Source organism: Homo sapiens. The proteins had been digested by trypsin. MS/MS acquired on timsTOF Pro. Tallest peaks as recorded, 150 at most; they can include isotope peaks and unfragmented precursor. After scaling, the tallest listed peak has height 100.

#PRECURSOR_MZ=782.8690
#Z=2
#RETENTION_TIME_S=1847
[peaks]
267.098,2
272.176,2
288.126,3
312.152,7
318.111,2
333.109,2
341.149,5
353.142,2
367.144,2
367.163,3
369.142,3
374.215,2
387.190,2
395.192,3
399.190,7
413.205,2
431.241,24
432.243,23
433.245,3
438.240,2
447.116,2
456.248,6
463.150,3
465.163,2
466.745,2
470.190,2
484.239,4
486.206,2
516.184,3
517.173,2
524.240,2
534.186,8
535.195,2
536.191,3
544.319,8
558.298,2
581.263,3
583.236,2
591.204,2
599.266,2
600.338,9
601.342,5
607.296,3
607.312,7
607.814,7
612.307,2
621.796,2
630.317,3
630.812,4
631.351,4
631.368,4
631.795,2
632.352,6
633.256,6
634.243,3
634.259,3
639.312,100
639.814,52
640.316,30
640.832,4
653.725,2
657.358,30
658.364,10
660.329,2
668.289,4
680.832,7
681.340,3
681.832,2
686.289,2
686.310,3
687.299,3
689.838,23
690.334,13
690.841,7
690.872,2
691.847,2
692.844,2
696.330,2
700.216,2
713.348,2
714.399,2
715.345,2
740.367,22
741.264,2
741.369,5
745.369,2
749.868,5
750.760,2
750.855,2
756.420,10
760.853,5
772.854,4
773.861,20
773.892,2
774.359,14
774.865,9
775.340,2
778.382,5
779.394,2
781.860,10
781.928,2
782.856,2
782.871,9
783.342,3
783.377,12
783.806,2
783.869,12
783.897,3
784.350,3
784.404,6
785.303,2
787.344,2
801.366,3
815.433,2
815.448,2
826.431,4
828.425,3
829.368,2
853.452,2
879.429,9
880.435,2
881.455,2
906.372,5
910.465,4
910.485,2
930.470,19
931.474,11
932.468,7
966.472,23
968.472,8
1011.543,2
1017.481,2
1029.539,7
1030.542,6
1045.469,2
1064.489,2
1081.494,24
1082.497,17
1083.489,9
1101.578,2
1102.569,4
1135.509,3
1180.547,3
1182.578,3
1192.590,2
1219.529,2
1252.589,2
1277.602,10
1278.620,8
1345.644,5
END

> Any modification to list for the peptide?
Yes: deamidation on N6 and oxidation on M9.

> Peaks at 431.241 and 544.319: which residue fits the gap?
The two peaks differ by 113.078; this matches leucine or isoleucine (L/I), residue mass 113.084.

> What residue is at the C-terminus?
R, that is, arginine.

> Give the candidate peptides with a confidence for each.
GETPVN[+0.9840]STM[+15.9949]SIGQAR (high)

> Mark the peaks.
y12²⁺	639.31
y12²⁺ 13C	639.81
y12²⁺ 13C2	640.32
y10	1081.49
y4	431.24
y13²⁺	689.84
y9	966.47
precursor-H2O²⁺	773.86
y10 13C	1082.50
precursor-H2O²⁺ 13C	774.36
y13²⁺ 13C	690.33
precursor²⁺ 13C	783.38
y12	1277.60
precursor-H2O²⁺ 13C2	774.87
y8	879.43
precursor²⁺	782.87
y5	544.32
int PVN[+0.9840]	312.15
y12-CH4SO²⁺	607.31
y13-H2O²⁺	680.83
y12-CH4SO²⁺ 13C	607.81
y13²⁺ 13C2	690.84
y7	778.38
y6	631.35
b5	484.24
b7-H2O	668.29
y13-H2O²⁺ 13C	681.34
b6-H2O	581.26
y12-H2O²⁺	630.32
y11	1180.55
b4-H2O	367.16
y8-CH4SO	815.43
int TPVN[+0.9840]	413.21
y8 13C	880.44
b7	686.29
b6	599.27
y10-NH3	1064.49
y3	374.22
b8	787.34

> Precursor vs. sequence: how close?
The calculated value is m/z 782.8672, and the resulting error is +2.3 ppm.

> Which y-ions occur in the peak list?
y3, y4, y5, y6, y7, y8, y9, y10, y11, y12 and y13.

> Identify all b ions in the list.
b5, b6, b7 and b8.

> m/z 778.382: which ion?
Peak at m/z 778.382, assigned y7: the last 7 residues (MSIGQAR), charge 1+.